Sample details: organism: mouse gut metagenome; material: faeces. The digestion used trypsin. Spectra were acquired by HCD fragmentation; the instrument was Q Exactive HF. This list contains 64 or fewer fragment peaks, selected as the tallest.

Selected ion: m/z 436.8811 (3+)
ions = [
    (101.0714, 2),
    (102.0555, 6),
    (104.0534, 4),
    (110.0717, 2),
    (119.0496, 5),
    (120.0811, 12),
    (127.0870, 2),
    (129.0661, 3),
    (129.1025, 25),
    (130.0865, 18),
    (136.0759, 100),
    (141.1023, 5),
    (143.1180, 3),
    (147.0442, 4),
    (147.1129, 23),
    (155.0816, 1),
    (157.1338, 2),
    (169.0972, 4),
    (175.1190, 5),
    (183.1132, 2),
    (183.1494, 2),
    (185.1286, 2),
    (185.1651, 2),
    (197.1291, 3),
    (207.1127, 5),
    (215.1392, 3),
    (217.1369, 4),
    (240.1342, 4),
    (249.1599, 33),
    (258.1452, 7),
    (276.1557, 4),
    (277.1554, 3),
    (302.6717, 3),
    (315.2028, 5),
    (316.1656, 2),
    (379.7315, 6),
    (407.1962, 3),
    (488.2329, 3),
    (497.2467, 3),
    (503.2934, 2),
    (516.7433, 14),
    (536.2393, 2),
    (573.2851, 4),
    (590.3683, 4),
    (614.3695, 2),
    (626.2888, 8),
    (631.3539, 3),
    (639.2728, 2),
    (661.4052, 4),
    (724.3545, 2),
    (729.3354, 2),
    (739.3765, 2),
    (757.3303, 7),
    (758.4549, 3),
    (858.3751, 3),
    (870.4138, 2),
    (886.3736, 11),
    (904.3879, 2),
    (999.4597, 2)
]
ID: YLGPARDEMEK 99%
PTMs: none
Formula: C56H89N15O19S
Mass error: +2.7 ppm
Bonds covered: 7 of 10
Fragment annotation:
136.0759  Y immonium
249.1599  a2
129.1025  y1-H2O
147.1129  y1
130.0865  y1-NH3
516.7433  y9^2
258.1452  y2-H2O
102.0555  E immonium
141.1023  internal-PA-CO
169.0972  internal-PA
276.1557  y2
573.2851  y10^2
104.0534  M immonium
488.2329  y8^2
277.1554  b2
407.1962  y3
536.2393  y4
127.0870  internal-GP-CO
316.1656  b3-H2O
155.0816  internal-GP